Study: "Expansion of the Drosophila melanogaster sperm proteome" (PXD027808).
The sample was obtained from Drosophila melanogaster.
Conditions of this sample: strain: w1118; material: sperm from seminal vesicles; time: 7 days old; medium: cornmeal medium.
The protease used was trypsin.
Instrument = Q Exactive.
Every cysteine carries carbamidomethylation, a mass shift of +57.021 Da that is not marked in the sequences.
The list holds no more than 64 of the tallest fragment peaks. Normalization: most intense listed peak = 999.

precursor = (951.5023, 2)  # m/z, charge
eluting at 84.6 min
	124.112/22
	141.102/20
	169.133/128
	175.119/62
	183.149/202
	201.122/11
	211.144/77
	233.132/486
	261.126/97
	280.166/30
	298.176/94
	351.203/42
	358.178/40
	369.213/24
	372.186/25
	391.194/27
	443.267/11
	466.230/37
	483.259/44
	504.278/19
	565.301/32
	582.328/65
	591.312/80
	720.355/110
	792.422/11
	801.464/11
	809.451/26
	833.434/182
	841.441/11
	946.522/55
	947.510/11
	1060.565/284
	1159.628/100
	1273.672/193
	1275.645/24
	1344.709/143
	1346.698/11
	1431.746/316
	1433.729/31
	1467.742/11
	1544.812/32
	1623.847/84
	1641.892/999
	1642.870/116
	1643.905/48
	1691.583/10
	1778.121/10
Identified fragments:
* 175.119 = y1
* 391.194 = y3
* 504.278 = y4
* 591.312 = y5
* 720.355 = y6
* 833.434 = y7
* 946.522 = y8
* 1060.565 = y9
* 1159.628 = y10
* 1273.672 = y11
* 1344.709 = y12
* 1431.746 = y13
* 1544.812 = y14
* 1641.892 = y15
* 261.126 = b2
* 358.178 = b3
* 1623.847 = y15-H2O
* 233.132 = a2
* 183.149 = internal IP-CO
* 201.122 = internal IS
* 211.144 = internal IP
* 280.166 = internal PIS-H2O
* 298.176 = internal PIS
* 369.213 = internal PISA
* 372.186 = internal SANV
* 483.259 = internal PISAN
* 582.328 = internal PISANV
Best match: M(+15.99)IPISANVNIIESLTDR
ID confidence: high, 99%
Elemental formula: C81H140N22O28S; Calculated monoisotopic mass: 1900.9928 Da; Precursor error: -1.5 ppm; Matched intensity: 86%; Source protein: Male fertility factor kl3 (kl-3, A8Y5B7); Protein positions: 3517-3533; Protein's organism: Drosophila melanogaster; Measured neutral mass: 1900.990 Da